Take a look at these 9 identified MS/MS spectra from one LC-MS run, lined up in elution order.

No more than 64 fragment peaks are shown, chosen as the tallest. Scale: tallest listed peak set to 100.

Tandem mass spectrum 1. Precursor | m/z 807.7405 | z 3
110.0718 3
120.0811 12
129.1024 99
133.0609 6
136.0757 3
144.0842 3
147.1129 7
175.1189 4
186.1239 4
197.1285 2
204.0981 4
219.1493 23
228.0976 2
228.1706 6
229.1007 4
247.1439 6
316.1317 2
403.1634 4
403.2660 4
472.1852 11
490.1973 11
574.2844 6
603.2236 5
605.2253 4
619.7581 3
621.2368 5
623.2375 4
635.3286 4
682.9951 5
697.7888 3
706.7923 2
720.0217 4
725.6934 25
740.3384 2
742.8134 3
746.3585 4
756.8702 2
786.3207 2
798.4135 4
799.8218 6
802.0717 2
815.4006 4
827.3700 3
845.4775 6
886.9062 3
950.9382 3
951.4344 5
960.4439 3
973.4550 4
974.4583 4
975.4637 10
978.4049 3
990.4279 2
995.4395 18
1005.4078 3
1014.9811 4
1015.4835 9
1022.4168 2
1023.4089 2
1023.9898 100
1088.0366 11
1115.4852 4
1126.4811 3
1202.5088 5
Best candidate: FVKPGAENSRDYPDLAEEAGKK
Certainty: 0.90
Cleavages seen: 6 of 21
Order not shown by the fragments: F1-V2, G5-D14, L15-E18, A19-K21
Peak assignments: 120.0811 [Imm-F] | 129.1024 [y1-H2O] | 136.0757 [Imm-Y] | 147.1129 [y1] | 219.1493 [a2] | 247.1439 [b2] | 403.2660 [y4] | 682.9951 [y19³⁺] | 725.6934 [y20³⁺] | 802.0717 [precursor-NH3³⁺] | 845.4775 [y8] | 975.4637 [y18²⁺] | 1014.9811 [y19-H2O²⁺] | 1015.4835 [y19-NH3²⁺] | 1023.9898 [y19²⁺] | 1088.0366 [y20²⁺]

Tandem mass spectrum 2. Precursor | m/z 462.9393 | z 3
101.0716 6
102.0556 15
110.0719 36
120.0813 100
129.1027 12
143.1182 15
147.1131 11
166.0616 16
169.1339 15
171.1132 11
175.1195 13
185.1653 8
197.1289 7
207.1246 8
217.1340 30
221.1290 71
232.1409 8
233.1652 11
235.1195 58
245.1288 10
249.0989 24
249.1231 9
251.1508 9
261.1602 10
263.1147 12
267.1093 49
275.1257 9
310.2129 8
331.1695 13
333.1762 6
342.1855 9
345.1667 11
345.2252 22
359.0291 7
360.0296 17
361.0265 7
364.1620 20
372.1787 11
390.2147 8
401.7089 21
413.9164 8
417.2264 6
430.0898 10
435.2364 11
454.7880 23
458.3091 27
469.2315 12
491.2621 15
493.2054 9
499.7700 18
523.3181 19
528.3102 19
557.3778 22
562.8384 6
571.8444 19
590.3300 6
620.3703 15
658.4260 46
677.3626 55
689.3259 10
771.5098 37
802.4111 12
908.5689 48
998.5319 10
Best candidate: FPPHHLTVILGR
Certainty: 0.99
Cleavages seen: 11 of 11
Order not shown by the fragments: none
Peak assignments: 110.0719 [Imm-H] | 120.0813 [Imm-F] | 143.1182 [int. LG-CO] | 171.1132 [int. LG] | 175.1195 [y1] | 207.1246 [int. PH-CO] | 217.1340 [a2] | 232.1409 [y2] | 235.1195 [int. PH] | 245.1288 [b2] | 251.1508 [int. HL] | 275.1257 [int. HH] | 342.1855 [b3] | 345.2252 [y3] | 372.1787 [int. PHH] | 413.9164 [y11³⁺] | 454.7880 [y8²⁺] | 458.3091 [y4] | 469.2315 [int. PPHH] | 523.3181 [y9²⁺] | 557.3778 [y5] | 562.8384 [y10-H2O²⁺] | 571.8444 [y10²⁺] | 620.3703 [y11²⁺] | 658.4260 [y6] | 771.5098 [y7] | 908.5689 [y8]

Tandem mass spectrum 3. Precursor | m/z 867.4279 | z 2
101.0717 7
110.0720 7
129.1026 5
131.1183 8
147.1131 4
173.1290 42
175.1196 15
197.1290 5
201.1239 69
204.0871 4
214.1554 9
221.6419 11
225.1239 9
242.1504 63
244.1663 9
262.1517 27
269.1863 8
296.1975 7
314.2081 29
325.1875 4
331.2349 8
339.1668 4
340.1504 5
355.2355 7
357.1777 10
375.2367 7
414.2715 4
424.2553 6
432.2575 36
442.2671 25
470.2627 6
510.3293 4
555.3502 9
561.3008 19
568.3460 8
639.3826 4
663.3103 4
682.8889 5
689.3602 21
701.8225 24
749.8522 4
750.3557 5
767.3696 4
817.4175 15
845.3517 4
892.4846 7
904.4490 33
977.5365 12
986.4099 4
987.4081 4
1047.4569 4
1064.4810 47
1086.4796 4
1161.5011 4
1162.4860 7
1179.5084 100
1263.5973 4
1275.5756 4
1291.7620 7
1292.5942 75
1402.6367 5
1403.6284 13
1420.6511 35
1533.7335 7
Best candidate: SLIQLDC[+57.0215]SQQEGLSR
Certainty: 0.99
Cleavages seen: 13 of 14
Order not shown by the fragments: S1-L2
Peak assignments: 101.0717 [Imm-Q] | 173.1290 [a2] | 175.1196 [y1] | 201.1239 [b2] | 214.1554 [int. IQ-CO] | 242.1504 [int. IQ] | 262.1517 [y2] | 296.1975 [b3-H2O] | 314.2081 [b3] | 355.2355 [int. LIQ] | 357.1777 [int. QLD] | 375.2367 [y3] | 414.2715 [a4] | 424.2553 [b4-H2O] | 432.2575 [y4] | 442.2671 [b4] | 470.2627 [int. IQLD] | 555.3502 [b5] | 561.3008 [y5] | 689.3602 [y6] | 701.8225 [y12-H2O²⁺] | 767.3696 [y13²⁺] | 817.4175 [y7] | 904.4490 [y8] | 1047.4569 [y9-NH3] | 1064.4810 [y9] | 1161.5011 [y10-H2O] | 1162.4860 [y10-NH3] | 1179.5084 [y10] | 1275.5756 [y11-NH3] | 1292.5942 [y11] | 1402.6367 [y12-H2O] | 1403.6284 [y12-NH3] | 1420.6511 [y12] | 1533.7335 [y13]

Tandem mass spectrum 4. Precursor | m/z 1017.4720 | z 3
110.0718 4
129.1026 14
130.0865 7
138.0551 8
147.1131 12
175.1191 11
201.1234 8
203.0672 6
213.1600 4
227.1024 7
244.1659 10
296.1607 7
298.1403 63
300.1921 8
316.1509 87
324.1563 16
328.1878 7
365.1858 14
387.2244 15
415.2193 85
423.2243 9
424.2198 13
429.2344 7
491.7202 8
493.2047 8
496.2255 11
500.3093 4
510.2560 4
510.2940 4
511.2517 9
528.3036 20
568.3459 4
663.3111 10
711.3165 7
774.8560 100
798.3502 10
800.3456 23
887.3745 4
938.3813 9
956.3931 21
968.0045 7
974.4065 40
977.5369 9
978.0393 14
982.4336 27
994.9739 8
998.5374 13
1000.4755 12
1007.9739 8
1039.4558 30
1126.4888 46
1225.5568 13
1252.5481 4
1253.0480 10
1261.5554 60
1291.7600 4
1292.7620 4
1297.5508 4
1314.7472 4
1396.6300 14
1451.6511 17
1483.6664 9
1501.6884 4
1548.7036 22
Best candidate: DSLVLPPTQSSSDSSPPEVSGPSSSQMSMK at M+1
Certainty: 0.90
Cleavages seen: 15 of 29
Order not shown by the fragments: D1-S2, P6-S15, P17-E18, P22-S23, S25-Q26, S28-M29
Peak assignments: 129.1026 [y1-H2O] | 130.0865 [y1-NH3] | 147.1131 [y1] | 201.1234 [int. SL] | 203.0672 [b2] | 213.1600 [int. LV] | 227.1024 [int. PE] | 296.1607 [int. PPT] | 298.1403 [b3-H2O] | 300.1921 [int. SLV] | 316.1509 [b3] | 324.1563 [int. PPE] | 365.1858 [y3] | 387.2244 [a4] | 415.2193 [b4] | 423.2243 [int. PPEV] | 424.2198 [int. PPTQ] | 491.7202 [y9²⁺] | 496.2255 [y4] | 500.3093 [a5] | 510.2560 [int. PPEVS] | 510.2940 [b5-H2O] | 511.2517 [int. PPTQS] | 528.3036 [b5] | 711.3165 [y6] | 774.8560 [y15²⁺] | 798.3502 [y7] | 982.4336 [y9] | 1039.4558 [y10] | 1126.4888 [y11] | 1225.5568 [y12] | 1252.5481 [y25-H2O²⁺] | 1253.0480 [y25-NH3²⁺] | 1261.5554 [y25²⁺] | 1451.6511 [y14] | 1548.7036 [y15]

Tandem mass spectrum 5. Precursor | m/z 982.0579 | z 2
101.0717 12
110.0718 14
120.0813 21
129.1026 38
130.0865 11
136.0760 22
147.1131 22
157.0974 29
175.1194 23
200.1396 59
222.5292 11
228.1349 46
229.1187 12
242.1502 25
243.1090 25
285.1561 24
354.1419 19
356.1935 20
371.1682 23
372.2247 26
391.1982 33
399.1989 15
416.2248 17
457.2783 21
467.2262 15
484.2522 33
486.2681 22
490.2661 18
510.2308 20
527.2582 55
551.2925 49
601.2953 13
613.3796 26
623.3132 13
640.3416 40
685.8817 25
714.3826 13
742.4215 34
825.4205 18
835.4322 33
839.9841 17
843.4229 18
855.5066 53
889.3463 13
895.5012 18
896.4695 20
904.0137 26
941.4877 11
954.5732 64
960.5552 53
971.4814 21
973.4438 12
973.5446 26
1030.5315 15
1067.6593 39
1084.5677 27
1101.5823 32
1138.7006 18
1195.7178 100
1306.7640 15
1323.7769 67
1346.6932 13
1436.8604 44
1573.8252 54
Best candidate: [+43.0058]-LQNQLQGAIVIERPNVK
Certainty: 0.99
Cleavages seen: 14 of 16
Order not shown by the fragments: P14-V16
Peak assignments: 101.0717 [Imm-Q] | 129.1026 [a1] | 130.0865 [y1-NH3] | 147.1131 [y1] | 157.0974 [b1] | 242.1502 [int. QL] | 243.1090 [int. QN] | 285.1561 [b2] | 356.1935 [int. NQL] | 371.1682 [int. QNQ] | 399.1989 [b3] | 457.2783 [y4] | 484.2522 [int. QNQL] | 510.2308 [b4-NH3] | 527.2582 [b4] | 613.3796 [y5] | 623.3132 [b5-NH3] | 640.3416 [b5] | 742.4215 [y6] | 825.4205 [b7] | 839.9841 [y15²⁺] | 855.5066 [y7] | 895.5012 [y16-NH3²⁺] | 904.0137 [y16²⁺] | 954.5732 [y8] | 973.5446 [precursor-NH3²⁺] | 1067.6593 [y9] | 1138.7006 [y10] | 1195.7178 [y11] | 1323.7769 [y12] | 1436.8604 [y13]

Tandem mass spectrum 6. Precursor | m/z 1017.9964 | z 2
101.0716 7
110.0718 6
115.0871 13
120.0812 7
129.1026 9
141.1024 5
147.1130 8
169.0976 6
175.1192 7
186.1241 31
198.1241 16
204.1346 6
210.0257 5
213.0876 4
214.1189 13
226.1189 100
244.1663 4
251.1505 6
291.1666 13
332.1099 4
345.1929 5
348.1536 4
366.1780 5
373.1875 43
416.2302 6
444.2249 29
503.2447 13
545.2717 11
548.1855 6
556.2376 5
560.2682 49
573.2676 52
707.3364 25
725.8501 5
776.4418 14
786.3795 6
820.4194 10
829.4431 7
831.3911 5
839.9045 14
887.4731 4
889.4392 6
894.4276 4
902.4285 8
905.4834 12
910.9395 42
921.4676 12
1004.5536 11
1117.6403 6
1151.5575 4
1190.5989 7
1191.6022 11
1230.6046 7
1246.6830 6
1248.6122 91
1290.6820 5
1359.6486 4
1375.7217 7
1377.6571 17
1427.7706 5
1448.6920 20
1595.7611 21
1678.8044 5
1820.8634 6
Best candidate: NVPQFAEPTETLFGPDSGK at M+1
Certainty: 0.90
Cleavages seen: 14 of 18
Order not shown by the fragments: N1-V2, P3-Q4, T9-E10, P15-D16
Peak assignments: 101.0716 [Imm-Q] | 120.0812 [Imm-F] | 129.1026 [y1-H2O] | 147.1130 [y1] | 186.1241 [a2] | 198.1241 [int. PQ-CO] | 204.1346 [y2] | 213.0876 [int. PD] | 214.1189 [b2] | 226.1189 [int. PQ] | 291.1666 [y3] | 348.1536 [int. FAE] | 373.1875 [int. PQF] | 444.2249 [int. PQFA] | 503.2447 [y5] | 560.2682 [y6] | 573.2676 [int. PQFAE] | 707.3364 [y7] | 786.3795 [b7] | 820.4194 [y8] | 902.4285 [y17-NH3²⁺] | 910.9395 [y17²⁺] | 921.4676 [y9] | 1151.5575 [y11] | 1230.6046 [y12-H2O] | 1248.6122 [y12] | 1359.6486 [y13-H2O] | 1377.6571 [y13] | 1448.6920 [y14] | 1595.7611 [y15] | 1820.8634 [y17]

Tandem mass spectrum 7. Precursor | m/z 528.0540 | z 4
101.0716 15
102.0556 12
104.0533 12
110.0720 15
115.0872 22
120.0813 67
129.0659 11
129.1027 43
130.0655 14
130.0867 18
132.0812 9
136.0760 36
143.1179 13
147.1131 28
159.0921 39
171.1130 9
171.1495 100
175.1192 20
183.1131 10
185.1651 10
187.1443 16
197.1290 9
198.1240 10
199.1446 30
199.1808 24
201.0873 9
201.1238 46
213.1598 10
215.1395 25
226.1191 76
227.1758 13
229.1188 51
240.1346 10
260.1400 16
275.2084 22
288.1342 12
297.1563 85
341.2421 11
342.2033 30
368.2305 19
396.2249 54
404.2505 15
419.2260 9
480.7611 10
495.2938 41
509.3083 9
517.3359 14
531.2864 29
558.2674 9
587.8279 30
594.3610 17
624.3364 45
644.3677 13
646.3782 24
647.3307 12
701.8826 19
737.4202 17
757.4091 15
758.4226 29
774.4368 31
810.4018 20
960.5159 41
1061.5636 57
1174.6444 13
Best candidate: VVPQAVLDLLTWQELEKK
Certainty: 0.99
Cleavages seen: 14 of 17
Order not shown by the fragments: P3-A5
Peak assignments: 101.0716 [Imm-Q] | 102.0556 [Imm-E] | 129.1027 [y1-H2O] | 130.0867 [y1-NH3] | 147.1131 [y1] | 159.0921 [Imm-W] | 171.1495 [a2] | 199.1446 [b2] | 275.2084 [y2] | 297.1563 [int. PQA] | 342.2033 [int. LDL] | 396.2249 [int. VPQA] | 404.2505 [y3] | 480.7611 [y7²⁺] | 495.2938 [b5] | 509.3083 [int. PQAVL] | 517.3359 [y4] | 531.2864 [y8²⁺] | 587.8279 [y9²⁺] | 594.3610 [b6] | 624.3364 [int. PQAVLD] | 644.3677 [y10²⁺] | 646.3782 [y5] | 701.8826 [y11²⁺] | 757.4091 [y6-NH3] | 758.4226 [y12²⁺] | 774.4368 [y6] | 960.5159 [y7] | 1061.5636 [y8] | 1174.6444 [y9]

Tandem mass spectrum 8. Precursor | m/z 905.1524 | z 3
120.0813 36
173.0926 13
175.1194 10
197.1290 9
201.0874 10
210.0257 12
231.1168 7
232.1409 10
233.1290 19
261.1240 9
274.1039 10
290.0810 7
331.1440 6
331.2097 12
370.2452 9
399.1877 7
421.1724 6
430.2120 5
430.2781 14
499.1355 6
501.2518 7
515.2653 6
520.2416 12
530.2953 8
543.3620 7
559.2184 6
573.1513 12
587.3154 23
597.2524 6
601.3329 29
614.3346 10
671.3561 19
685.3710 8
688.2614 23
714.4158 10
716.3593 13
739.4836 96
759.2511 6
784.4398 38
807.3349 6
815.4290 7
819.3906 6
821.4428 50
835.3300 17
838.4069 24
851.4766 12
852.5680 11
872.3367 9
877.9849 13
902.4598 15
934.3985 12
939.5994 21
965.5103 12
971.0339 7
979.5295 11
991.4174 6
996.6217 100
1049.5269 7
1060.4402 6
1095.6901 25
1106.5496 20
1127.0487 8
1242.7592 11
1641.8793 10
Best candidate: VMAQALGIPATEC[+57.0215]EFVGSLPVIVVGR
Certainty: 0.99
Cleavages seen: 17 of 25
Order not shown by the fragments: V1-M2, A3-Q4, P9-E14, P20-V21
Peak assignments: 120.0813 [Imm-F] | 173.0926 [int. AT] | 175.1194 [y1] | 197.1290 [int. PV] | 231.1168 [b2] | 232.1409 [y2] | 290.0810 [int. EC[+57.0215]] | 331.1440 [int. MAQ] | 331.2097 [y3] | 370.2452 [y7²⁺] | 399.1877 [int. PATE] | 430.2120 [b4] | 430.2781 [y4] | 501.2518 [b5] | 543.3620 [y5] | 559.2184 [int. PATEC[+57.0215]] | 614.3346 [b6] | 671.3561 [b7] | 688.2614 [int. PATEC[+57.0215]E] | 739.4836 [y7] | 784.4398 [b8] | 852.5680 [y8] | 939.5994 [y9] | 965.5103 [y18²⁺] | 996.6217 [y10] | 1095.6901 [y11] | 1242.7592 [y12]

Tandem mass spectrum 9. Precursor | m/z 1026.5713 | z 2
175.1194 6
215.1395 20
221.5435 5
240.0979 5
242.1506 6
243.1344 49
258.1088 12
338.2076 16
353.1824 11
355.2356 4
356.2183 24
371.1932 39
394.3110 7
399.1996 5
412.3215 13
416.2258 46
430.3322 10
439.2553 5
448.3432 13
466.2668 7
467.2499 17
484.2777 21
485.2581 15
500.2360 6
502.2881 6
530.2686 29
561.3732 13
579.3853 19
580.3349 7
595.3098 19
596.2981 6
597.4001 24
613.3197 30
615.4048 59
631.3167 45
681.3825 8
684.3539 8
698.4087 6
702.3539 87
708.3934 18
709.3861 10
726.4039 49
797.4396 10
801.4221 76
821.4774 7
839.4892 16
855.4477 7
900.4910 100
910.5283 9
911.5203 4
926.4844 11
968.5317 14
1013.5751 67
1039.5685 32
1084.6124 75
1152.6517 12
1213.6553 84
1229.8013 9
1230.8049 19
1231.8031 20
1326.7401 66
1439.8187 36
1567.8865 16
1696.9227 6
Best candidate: EILEQLLEAIVVATNPSGR
Certainty: 0.99
Cleavages seen: 15 of 18
Order not shown by the fragments: E1-I2, P16-G18
Peak assignments: 175.1194 [y1] | 215.1395 [a2] | 240.0979 [int. EQ-H2O] | 242.1506 [int. QL] | 243.1344 [b2] | 258.1088 [int. EQ] | 338.2076 [b3-H2O] | 353.1824 [int. LEQ-H2O] | 355.2356 [int. QLL] | 356.2183 [b3] | 371.1932 [int. LEQ] | 399.1996 [y4-NH3] | 416.2258 [y4] | 467.2499 [b4-H2O] | 484.2777 [int. ILEQ] | 485.2581 [b4] | 530.2686 [y5] | 595.3098 [b5-H2O] | 596.2981 [b5-NH3] | 613.3197 [b5] | 631.3167 [y6] | 698.4087 [a6] | 702.3539 [y7] | 708.3934 [b6-H2O] | 726.4039 [b6] | 801.4221 [y8] | 821.4774 [b7-H2O] | 839.4892 [b7] | 900.4910 [y9] | 968.5317 [b8] | 1013.5751 [y10] | 1039.5685 [b9] | 1084.6124 [y11] | 1152.6517 [b10] | 1213.6553 [y12] | 1326.7401 [y13] | 1439.8187 [y14] | 1567.8865 [y15] | 1696.9227 [y16]

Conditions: This sample is of Homo sapiens origin. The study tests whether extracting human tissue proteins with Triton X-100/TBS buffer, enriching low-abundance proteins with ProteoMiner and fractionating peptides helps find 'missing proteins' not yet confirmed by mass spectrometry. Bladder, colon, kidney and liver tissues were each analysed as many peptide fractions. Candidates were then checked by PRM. Recorded for this sample: material: bladder tissue; method: LC-MS/MS, Q Exactive HF. Proteolysis: trypsin. Fragmentation mode: HCD.